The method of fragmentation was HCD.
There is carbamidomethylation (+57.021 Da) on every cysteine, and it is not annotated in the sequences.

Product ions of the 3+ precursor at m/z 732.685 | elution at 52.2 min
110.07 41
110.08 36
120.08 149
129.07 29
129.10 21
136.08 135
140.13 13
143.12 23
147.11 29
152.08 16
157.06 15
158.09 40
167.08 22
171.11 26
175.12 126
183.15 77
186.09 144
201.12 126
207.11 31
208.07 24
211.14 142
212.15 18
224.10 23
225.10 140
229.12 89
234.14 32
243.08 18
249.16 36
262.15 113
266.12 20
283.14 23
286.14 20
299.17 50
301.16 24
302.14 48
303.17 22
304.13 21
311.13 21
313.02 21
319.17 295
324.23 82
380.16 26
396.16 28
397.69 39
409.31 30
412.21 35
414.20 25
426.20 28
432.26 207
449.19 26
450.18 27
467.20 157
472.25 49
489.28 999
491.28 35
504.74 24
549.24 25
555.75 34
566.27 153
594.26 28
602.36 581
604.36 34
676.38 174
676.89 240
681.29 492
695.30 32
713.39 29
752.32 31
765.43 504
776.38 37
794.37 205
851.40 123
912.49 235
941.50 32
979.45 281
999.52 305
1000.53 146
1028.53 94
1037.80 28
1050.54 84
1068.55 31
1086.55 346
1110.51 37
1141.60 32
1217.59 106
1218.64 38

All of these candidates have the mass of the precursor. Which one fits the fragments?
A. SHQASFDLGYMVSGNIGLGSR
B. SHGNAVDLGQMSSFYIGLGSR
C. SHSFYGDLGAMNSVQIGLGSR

(B)
A count of matched b and y ions gives 7 for A, 22 for B and 7 for C.

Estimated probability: 0.99
Peak labels: 175.12 y1, 262.15 y2, 319.17 y3, 432.26 y4, 489.28 y5, 602.36 y6, 765.43 y7, 912.49 y8, 999.52 y9, 1086.55 y10, 1217.59 y11, 225.10 b2, 396.16 b4, 467.20 b5, 566.27 b6, 681.29 b7, 794.37 b8, 397.69 b8(2+), 851.40 b9, 426.20 b9(2+), 979.45 b10, 555.75 b11(2+), 158.09 y1-NH3, 301.16 y3-H2O, 302.14 y3-NH3, 472.25 y5-NH3, 1068.55 y10-H2O, 449.19 b5-H2O, 549.24 b6-NH3, 143.12 int(AV-CO), 171.11 int(AV), 186.09 int(NA), 201.12 int(DL-CO), 229.12 int(DL), 283.14 int(FY-CO), 286.14 int(AVD), 299.17 int(LGQ), 311.13 int(FY), 414.20 int(DLGQ), 110.07 imm H, 120.08 imm F, 136.08 imm Y